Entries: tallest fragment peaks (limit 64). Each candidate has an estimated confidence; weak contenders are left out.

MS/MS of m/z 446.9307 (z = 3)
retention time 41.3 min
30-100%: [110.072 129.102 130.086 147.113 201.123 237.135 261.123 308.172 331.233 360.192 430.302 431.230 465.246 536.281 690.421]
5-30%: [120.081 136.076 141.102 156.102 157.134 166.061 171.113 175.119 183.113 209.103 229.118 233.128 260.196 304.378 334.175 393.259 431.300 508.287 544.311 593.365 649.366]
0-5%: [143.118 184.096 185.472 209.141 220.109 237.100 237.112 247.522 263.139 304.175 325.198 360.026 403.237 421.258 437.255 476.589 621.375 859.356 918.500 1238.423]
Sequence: DLVHAIPYVAIK - firm, 99%
Modified residues: none
Chemical formula: C64H103N15O16
Calculated monoisotopic mass: 1337.7707 Da
Explained intensity: 86%
Backbone bonds with an ion: 9 of 11
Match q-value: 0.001
Source protein: Aconitase/3-isopropylmalate dehydratase large subunit alpha/beta/alpha domain-containing protein (PCOR1329_LOCUS37197, A0ABN9TAE3)
Protein positions: 181-192
Measured neutral mass: 1337.770 Da
Labelled peaks: 201.12: a2, 110.07: Imm-H, 536.28: b5, 147.11: y1, 331.23: y3, 431.23: int PYVA, 261.12: int PY, 130.09: y1-NH3, 308.17: int VHA, 690.42: y6, 237.14: int VH, 430.30: y4, 129.10: y1-H2O, 465.25: b4, 360.19: int PYV, 233.13: b4^2, 593.37: y5, 136.08: Imm-Y, 260.20: y2, 649.37: b6, 508.29: a5, 334.18: int YVA, 209.10: int HA, 229.12: b2, 171.11: int VA, 544.31: int PYVAI, 263.14: int YV, 621.38: a6, 143.12: int VA-CO, 421.26: int LVHA, 209.14: int VH-CO

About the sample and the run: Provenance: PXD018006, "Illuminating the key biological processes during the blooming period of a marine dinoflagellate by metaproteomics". Organism(s): Prorocentrum donghaiense. Experimental condition: material: cells (field phytoplankton); setting: coastal sea, dinoflagellate bloom area; extract: tryptic peptides, high-pH reversed-phase fraction. The sample was digested using trypsin. Acquisition: HCD on Q Exactive HF.